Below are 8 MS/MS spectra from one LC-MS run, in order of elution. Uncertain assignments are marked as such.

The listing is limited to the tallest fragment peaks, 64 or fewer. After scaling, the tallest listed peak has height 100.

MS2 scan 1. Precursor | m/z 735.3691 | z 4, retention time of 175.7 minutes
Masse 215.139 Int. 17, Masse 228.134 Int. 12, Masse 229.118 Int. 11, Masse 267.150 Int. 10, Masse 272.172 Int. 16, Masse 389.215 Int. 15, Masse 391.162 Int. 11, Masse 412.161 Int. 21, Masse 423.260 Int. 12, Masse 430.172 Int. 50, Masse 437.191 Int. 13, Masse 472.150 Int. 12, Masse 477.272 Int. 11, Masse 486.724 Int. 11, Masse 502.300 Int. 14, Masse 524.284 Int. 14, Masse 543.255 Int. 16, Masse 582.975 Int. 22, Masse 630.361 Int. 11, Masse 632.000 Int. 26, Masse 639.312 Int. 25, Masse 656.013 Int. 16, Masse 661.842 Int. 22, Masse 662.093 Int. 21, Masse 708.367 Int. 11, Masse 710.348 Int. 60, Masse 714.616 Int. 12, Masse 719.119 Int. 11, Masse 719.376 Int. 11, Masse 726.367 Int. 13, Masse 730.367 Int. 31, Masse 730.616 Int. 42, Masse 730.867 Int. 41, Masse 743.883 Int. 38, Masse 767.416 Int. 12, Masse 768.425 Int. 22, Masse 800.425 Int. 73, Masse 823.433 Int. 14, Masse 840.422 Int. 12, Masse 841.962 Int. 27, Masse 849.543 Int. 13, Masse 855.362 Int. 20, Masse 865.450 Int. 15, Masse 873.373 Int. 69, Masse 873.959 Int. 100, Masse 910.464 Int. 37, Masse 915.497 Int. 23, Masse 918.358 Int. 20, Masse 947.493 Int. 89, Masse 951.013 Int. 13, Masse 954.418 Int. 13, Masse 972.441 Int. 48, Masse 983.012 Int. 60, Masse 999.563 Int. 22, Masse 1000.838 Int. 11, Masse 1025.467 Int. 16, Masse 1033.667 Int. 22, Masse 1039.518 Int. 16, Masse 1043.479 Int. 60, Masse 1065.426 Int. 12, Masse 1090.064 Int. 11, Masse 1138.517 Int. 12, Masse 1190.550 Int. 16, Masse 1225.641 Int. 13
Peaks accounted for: 389.215 = y3 +NQK, 502.300 = y4 +I, 630.361 = y5 +Q, 767.416 = y6 +H, 708.367 = y11^2+, 743.883 = y12^2+ +A, 800.425 = y13^2+ +L, 873.959 = y14^2+ +F, 582.975 = y14^3+, 947.493 = y15^2+ +F, 632.000 = y15^3+, 983.012 = y16^2+ +A, 1090.064 = y18^2+ +DV, 661.842 = y22^4+, 430.172 = b3 +EYH, 543.255 = b4 +I, 873.373 = b7 +NTD, 437.191 = b7^2+, 972.441 = b8 +V, 486.724 = b8^2+, 1043.479 = b9 +A, 1190.550 = b10 +F, 768.425 = y13-CH4SO^2+, 841.962 = y14-CH4SO^2+, 865.450 = y14-NH3^2+, 915.497 = y15-CH4SO^2+, 951.013 = y16-CH4SO^2+, 412.161 = b3-H2O, 855.362 = b7-H2O, 1025.467 = b9-H2O, 730.367 = parent-H2O^4+, 730.616 = parent-NH3^4+, 228.134 = internal-IN, 662.093 = y22^4+ isotope, 730.867 = parent-NH3^4+ isotope
Leading candidate: EYHINTDVAFFLARPM(ox)FTHQINQK isolated at M+2 (prob. 98%)
Taxon: Drosophila melanogaster

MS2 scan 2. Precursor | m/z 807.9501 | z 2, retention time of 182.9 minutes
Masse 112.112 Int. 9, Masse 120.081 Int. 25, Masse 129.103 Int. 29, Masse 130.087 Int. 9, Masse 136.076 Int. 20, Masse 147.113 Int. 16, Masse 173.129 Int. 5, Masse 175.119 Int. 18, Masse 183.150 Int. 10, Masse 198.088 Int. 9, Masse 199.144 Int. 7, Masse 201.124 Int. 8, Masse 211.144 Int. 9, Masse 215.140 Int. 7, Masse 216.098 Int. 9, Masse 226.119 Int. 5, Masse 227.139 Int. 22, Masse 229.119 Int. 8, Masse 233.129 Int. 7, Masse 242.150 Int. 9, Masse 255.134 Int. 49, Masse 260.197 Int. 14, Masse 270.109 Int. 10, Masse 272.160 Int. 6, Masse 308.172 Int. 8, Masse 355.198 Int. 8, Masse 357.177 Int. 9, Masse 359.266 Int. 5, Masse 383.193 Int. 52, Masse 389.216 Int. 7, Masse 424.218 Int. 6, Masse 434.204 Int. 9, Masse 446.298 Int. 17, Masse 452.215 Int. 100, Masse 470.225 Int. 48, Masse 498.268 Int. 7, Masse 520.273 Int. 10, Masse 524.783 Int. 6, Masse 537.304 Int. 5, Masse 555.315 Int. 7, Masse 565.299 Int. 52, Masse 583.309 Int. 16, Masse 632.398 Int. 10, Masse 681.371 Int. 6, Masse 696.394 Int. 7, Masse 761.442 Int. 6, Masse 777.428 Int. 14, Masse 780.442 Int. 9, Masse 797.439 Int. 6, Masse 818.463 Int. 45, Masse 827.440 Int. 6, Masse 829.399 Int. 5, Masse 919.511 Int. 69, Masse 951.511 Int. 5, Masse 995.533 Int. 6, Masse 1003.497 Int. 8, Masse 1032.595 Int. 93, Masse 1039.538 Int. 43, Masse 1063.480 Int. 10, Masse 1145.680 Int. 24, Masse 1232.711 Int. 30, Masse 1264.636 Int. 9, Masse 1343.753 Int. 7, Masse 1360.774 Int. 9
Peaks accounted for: 147.113 = y1 +K, 260.197 = y2 +I, 359.266 = y3 +V, 446.298 = y4 +S, 632.398 = y6 +SV, 761.442 = y7 +E, 818.463 = y8 +G, 919.511 = y9 +T, 1032.595 = y10 +L, 1145.680 = y11 +I, 1232.711 = y12 +S, 1360.774 = y13 +Q, 255.134 = b2 +(+26)-ID, 383.193 = b3 +Q, 470.225 = b4 +S, 583.309 = b5 +I, 696.394 = b6 +L, 797.439 = b7 +T, 129.103 = y1-H2O, 130.087 = y1-NH3, 1343.753 = y13-NH3, 452.215 = b4-H2O, 565.299 = b5-H2O, 112.112 = a1, 227.139 = a2, 355.198 = a3, 555.315 = a5, 173.129 = internal-SI-CO, 198.088 = internal-QS-H2O, 201.124 = internal-SI, 215.140 = internal-LT, 216.098 = internal-QS, 272.160 = internal-LTG
Leading candidate: (+26)-IDQSILTGESVSVIK (prob. 90%)
Taxon: Drosophila melanogaster

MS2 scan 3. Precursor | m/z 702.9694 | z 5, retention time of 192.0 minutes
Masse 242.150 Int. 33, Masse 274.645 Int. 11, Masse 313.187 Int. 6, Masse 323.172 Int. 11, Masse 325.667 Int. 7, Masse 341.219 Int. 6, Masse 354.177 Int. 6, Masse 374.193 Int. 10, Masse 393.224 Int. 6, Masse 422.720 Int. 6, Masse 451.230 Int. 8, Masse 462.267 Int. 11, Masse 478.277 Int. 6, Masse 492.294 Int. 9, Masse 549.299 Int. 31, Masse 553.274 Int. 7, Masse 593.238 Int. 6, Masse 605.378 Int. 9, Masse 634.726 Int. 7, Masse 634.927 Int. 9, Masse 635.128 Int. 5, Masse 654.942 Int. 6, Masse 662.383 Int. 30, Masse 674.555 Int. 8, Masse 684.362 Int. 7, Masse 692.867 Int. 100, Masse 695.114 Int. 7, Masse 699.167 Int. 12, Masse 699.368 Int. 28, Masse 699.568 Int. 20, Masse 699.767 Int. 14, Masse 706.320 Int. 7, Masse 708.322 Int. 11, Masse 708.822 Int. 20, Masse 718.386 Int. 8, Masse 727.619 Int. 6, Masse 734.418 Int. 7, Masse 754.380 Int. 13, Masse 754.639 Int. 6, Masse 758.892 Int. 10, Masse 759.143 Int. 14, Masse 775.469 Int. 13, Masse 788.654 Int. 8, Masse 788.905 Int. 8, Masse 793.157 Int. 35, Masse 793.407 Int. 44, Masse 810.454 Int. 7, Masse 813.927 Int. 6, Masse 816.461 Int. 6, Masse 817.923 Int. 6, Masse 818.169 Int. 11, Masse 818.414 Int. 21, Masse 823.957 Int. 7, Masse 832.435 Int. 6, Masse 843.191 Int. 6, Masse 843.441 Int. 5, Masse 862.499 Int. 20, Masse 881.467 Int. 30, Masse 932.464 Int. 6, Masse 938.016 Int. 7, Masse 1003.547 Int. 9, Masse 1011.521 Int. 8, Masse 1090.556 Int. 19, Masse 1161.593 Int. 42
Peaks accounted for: 393.224 = y3 +FAR, 492.294 = y4 +V, 605.378 = y5 +I, 734.418 = y6 +E, 823.957 = y13^2+, 881.467 = y14^2+ +D, 938.016 = y15^2+ +L, 1011.521 = y26^3+, 242.150 = b3 +AAV, 341.219 = b4 +V, 478.277 = b5 +H, 754.380 = b15^2+, 818.414 = b16^2+ +Q, 932.464 = b18^2+ +LD, 699.167 = parent-H2O^5+, 699.368 = parent-NH3^5+, 699.568 = parent-NH3^5+ isotope, 699.767 = parent-NH3^5+ 2nd isotope
Leading candidate: AAVVHGAELRDVSSDQLDEILRYHTEIVFAR isolated at M+1 (prob. 90%)

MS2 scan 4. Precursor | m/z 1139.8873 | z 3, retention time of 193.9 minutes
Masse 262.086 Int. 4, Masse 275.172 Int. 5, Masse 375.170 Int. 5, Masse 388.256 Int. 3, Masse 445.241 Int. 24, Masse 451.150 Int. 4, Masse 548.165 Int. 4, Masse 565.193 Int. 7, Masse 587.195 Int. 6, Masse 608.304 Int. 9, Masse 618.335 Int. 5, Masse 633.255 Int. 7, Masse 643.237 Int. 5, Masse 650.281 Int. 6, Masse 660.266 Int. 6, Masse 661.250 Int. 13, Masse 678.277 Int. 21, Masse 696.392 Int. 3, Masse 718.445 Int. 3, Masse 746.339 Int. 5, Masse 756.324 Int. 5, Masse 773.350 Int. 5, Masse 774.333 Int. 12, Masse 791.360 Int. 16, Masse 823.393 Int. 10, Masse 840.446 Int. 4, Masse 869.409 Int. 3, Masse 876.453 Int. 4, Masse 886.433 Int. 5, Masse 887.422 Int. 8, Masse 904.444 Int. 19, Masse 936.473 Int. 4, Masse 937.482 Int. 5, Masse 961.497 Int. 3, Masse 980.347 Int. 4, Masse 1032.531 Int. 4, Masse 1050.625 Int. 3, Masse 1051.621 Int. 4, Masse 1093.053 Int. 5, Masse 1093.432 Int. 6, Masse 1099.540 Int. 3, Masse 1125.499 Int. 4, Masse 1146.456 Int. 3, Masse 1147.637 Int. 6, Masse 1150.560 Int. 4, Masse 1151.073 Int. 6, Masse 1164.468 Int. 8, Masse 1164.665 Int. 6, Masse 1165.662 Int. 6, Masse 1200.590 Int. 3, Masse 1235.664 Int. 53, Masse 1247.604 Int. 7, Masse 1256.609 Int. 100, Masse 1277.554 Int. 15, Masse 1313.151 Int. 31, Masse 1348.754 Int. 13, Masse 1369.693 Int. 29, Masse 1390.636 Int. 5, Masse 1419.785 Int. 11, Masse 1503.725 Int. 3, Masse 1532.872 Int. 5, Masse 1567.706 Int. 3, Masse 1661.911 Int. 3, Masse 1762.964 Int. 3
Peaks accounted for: 275.172 = y3 +AGK, 388.256 = y4 +I, 718.445 = y7 +KTT, 1235.664 = y11, 618.335 = y11^2+, 1348.754 = y12 +L, 1419.785 = y13 +A, 1532.872 = y14 +L, 1661.911 = y15 +E, 1762.964 = y16 +T, 1093.053 = y20^2+, 1150.560 = y21^2+ +D, 1256.609 = y23^2+ +PD, 1313.151 = y24^2+ +L, 1369.693 = y25^2+ +L, 451.150 = b4, 565.193 = b5 +N, 678.277 = b6 +I, 791.360 = b7 +L, 904.444 = b8 +L, 1247.604 = y23-H2O^2+, 548.165 = b5-NH3, 660.266 = b6-H2O, 661.250 = b6-NH3, 773.350 = b7-H2O, 774.333 = b7-NH3, 840.446 = b8-CH4SO, 886.433 = b8-H2O, 887.422 = b8-NH3, 650.281 = a6, 876.453 = a8, 262.086 = internal-M(ox)N, 375.170 = internal-M(ox)NI, 587.195 = internal-PDDSGD
Leading candidate: SSEM(ox)NILLPDDSGDYTELALPEQYKTTIAGK isolated at M+2 (prob. 99%)
Taxon: Drosophila melanogaster

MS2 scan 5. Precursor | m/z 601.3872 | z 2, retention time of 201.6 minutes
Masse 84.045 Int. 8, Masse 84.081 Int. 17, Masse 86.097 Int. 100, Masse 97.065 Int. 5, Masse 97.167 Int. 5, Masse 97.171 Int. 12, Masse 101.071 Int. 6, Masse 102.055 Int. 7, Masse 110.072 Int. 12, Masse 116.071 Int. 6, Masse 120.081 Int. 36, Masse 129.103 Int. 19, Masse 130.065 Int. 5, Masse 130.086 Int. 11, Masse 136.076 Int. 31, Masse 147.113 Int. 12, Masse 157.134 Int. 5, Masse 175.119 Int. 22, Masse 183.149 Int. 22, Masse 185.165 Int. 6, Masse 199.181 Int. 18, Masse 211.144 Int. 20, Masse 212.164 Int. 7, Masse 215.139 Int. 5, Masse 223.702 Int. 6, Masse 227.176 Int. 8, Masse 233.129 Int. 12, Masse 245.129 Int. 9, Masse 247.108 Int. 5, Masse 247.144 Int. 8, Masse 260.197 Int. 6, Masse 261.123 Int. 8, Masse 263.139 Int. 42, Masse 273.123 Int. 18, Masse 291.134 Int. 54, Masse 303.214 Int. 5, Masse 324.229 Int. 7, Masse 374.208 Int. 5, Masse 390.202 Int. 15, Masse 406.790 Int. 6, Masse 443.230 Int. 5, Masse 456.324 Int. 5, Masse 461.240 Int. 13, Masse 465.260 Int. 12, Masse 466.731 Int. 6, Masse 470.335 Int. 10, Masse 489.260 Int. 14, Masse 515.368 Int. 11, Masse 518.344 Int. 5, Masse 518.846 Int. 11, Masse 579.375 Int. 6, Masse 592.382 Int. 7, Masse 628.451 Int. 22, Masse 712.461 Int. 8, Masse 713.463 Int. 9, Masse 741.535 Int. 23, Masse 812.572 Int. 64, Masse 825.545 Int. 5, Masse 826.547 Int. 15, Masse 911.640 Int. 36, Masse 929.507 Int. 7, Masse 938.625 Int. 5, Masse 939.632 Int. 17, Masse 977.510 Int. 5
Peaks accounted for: 175.119 = y1 +R, 303.214 = y2 +K, 515.368 = y4 +VL, 628.451 = y5 +L, 741.535 = y6 +I, 812.572 = y7 +A, 406.790 = y7^2+, 911.640 = y8 +V, 456.324 = y8^2+, 291.134 = b2 +(ac)-TF, 390.202 = b3 +V, 461.240 = b4 +A, 273.123 = b2-H2O, 443.230 = b4-H2O, 116.071 = a1, 263.139 = a2, 592.382 = parent-H2O^2+, 199.181 = internal-IL-CO, 227.176 = internal-IL, 247.144 = internal-FV, 84.081 = immonium K-NH3, 86.097 = immonium L/I, 120.081 = immonium F
Leading candidate: (ac)-TFVAILVLKR (prob. 70%)

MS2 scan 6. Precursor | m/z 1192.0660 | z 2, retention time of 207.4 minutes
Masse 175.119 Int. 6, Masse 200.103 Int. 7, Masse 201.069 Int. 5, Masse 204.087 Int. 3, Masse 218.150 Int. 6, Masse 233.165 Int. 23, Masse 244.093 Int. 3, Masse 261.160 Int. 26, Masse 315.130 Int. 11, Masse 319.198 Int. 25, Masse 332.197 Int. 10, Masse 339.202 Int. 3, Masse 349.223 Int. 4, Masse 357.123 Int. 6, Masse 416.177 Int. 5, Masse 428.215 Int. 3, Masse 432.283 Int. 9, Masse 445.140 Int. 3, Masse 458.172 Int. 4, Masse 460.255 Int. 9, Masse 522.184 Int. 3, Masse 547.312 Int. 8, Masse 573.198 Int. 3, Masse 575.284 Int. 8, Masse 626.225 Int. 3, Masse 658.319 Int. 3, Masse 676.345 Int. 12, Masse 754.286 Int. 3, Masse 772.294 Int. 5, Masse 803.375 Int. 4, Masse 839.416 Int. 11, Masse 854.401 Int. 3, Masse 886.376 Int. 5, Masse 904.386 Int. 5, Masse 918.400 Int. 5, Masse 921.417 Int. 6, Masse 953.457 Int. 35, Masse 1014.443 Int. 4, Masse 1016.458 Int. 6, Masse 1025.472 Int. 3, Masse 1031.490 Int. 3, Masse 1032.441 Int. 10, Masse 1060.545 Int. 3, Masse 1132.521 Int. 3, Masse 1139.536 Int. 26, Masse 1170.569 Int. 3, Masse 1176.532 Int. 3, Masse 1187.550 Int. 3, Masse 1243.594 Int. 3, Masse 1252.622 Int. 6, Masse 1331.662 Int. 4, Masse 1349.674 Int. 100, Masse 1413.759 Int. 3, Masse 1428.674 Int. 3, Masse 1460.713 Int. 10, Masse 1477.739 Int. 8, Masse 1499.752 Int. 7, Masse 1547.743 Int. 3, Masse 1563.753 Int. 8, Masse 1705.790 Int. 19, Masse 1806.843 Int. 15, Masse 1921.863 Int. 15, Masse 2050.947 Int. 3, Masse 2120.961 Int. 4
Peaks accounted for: 218.150 = y2 +AK, 319.198 = y3 +T, 432.283 = y4 +I, 547.312 = y5 +D, 676.345 = y6 +E, 839.416 = y7 +Y, 953.457 = y8 +N, 1139.536 = y9 +W, 1252.622 = y10 +L, 1349.674 = y11 +P, 1477.739 = y12 +Q, 1806.843 = y14 +TC(nem), 1921.863 = y15 +D, 1025.472 = y16^2+ +Q, 2120.961 = y17 +A, 261.160 = b2 +FL, 332.197 = b3 +A, 460.255 = b4 +Q, 575.284 = b5 +D, 904.386 = b7 +TC(nem), 1032.441 = b8 +Q, 1428.674 = b11 +PLW, 1331.662 = y11-H2O, 1460.713 = y12-NH3, 1016.458 = y16-H2O^2+, 658.319 = b6-H2O, 886.376 = b7-H2O, 1014.443 = b8-H2O, 233.165 = a2, 200.103 = internal-AQ, 244.093 = internal-QD, 315.130 = internal-AQD, 339.202 = internal-QPL, 357.123 = internal-C(nem)Q, 416.177 = internal-AQDT, 428.215 = internal-LAQD, 445.140 = internal-DTC(nem), 458.172 = internal-TC(nem)Q, 522.184 = internal-NYED, 573.198 = internal-QDTC(nem), 803.375 = internal-PLWNYE
Leading candidate: FLAQDTC(nem)QPLWNYEDITAK isolated at M+2 (prob. 99%)
Taxon: Drosophila melanogaster

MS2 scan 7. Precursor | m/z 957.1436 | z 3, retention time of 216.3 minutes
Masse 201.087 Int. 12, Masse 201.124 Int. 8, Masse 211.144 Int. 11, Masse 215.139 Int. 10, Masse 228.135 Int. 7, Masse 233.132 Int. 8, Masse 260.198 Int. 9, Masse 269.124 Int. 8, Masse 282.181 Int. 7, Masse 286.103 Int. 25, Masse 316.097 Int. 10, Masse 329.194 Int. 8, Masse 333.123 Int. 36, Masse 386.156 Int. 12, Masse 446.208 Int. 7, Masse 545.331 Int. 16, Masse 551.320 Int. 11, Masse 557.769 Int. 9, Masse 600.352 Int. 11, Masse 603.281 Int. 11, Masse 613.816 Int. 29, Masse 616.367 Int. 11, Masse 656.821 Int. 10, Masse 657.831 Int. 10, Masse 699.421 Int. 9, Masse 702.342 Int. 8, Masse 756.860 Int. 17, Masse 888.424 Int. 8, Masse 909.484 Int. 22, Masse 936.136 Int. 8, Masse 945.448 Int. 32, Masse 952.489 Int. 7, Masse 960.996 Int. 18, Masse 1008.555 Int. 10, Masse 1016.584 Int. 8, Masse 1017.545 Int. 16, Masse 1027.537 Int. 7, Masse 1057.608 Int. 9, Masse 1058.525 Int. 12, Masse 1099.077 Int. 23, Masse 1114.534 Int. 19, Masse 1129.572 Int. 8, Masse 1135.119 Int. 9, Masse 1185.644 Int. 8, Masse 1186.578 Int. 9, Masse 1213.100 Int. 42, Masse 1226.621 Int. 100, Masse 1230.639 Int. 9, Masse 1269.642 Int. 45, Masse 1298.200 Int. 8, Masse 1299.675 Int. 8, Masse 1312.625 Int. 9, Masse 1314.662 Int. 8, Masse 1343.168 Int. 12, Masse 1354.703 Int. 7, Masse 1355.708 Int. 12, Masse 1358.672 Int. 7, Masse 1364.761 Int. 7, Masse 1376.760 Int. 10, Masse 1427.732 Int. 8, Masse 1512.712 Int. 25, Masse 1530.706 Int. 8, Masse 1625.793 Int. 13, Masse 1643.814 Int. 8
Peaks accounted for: 603.281 = y4, 702.342 = y5 +V, 888.424 = y6 +W, 945.448 = y7 +G, 1058.525 = y8 +L, 1129.572 = y9 +A, 1226.621 = y10 +P, 613.816 = y10^2+, 1213.100 = y21^2+, 201.087 = b2 +(+26)-SS, 1114.534 = b10, 557.769 = b10^2+, 1314.662 = b12 +IS, 657.831 = b12^2+, 1530.706 = b14 +ES, 1643.814 = b15 +I, 1512.712 = b14-H2O, 756.860 = b14-H2O^2+, 1625.793 = b15-H2O, 201.124 = internal-LS, 211.144 = internal-IP, 282.181 = internal-IPA
Leading candidate: (+26)-SSPFFNHLSAISESIPALGWVC(nem)VEK (prob. 55%)

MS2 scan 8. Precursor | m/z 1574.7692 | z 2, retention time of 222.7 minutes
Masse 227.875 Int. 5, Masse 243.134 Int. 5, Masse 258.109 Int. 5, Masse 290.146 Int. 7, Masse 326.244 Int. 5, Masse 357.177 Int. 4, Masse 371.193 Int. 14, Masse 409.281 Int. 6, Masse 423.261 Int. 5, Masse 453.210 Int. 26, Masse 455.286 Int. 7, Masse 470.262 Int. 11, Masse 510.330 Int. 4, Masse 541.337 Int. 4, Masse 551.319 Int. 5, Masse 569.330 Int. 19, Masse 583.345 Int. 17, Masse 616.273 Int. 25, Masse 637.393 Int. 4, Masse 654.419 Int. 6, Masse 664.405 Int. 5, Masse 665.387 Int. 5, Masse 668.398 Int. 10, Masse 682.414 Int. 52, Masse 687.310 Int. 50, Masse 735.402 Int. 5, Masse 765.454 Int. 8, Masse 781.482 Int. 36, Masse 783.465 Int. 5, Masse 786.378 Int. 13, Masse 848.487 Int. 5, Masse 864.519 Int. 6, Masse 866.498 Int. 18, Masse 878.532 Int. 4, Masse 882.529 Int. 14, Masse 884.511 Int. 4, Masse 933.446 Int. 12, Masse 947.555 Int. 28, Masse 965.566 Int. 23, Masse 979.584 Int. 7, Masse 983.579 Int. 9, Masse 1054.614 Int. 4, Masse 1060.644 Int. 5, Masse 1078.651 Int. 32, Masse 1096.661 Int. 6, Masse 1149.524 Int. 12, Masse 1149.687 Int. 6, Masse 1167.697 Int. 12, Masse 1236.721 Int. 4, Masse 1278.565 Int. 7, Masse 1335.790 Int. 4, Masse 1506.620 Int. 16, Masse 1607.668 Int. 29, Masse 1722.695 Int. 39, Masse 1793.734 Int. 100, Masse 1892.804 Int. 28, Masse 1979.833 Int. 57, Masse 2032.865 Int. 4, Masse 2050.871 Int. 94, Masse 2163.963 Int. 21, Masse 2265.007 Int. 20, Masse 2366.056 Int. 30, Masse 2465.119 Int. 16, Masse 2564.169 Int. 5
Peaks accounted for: 290.146 = y2 +DR, 453.210 = y3 +Y, 616.273 = y4 +Y, 687.310 = y5 +A, 786.378 = y6 +V, 933.446 = y7 +F, 1149.524 = y9 +SE, 1278.565 = y10 +E, 1506.620 = y11 +C(nem), 1607.668 = y12 +T, 1722.695 = y13 +D, 1793.734 = y14 +A, 1892.804 = y15 +V, 1979.833 = y16 +S, 2050.871 = y17 +A, 2163.963 = y18 +I, 2265.007 = y19 +T, 2366.056 = y20 +T, 2465.119 = y21 +V, 2564.169 = y22 +V, 326.244 = b3 +LVL, 455.286 = b4 +E, 583.345 = b5 +Q, 682.414 = b6 +V, 781.482 = b7 +V, 882.529 = b8 +T, 983.579 = b9 +T, 1096.661 = b10 +I, 1167.697 = b11 +A, 2032.865 = y17-H2O, 664.405 = b6-H2O, 665.387 = b6-NH3, 864.519 = b8-H2O, 965.566 = b9-H2O, 1078.651 = b10-H2O, 1149.687 = b11-H2O, 1236.721 = b12-H2O, 1335.790 = b13-H2O, 654.419 = a6, 243.134 = internal-LE, 258.109 = internal-EQ, 357.177 = internal-EQV, 371.193 = internal-LEQ, 470.262 = internal-VLEQ
Leading candidate: LVLEQVVTTIASVADTC(nem)ESEFVAYYDR isolated at M+2 (prob. 99%)
Taxon: Drosophila melanogaster

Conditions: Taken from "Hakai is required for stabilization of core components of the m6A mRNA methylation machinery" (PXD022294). The sample derives from Drosophila melanogaster. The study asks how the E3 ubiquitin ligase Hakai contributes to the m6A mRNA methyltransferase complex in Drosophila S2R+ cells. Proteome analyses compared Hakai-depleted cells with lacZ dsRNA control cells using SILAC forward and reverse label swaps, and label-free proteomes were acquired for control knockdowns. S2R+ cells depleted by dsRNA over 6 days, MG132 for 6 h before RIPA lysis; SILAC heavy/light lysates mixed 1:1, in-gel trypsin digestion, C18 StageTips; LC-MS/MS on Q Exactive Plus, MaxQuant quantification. The sample: strain: S2R+; material: cells; genotype: control knockdown (lacZ dsRNA). Peptides were generated by digestion with trypsin. Fragmentation by HCD; spectra measured on Q Exactive Plus.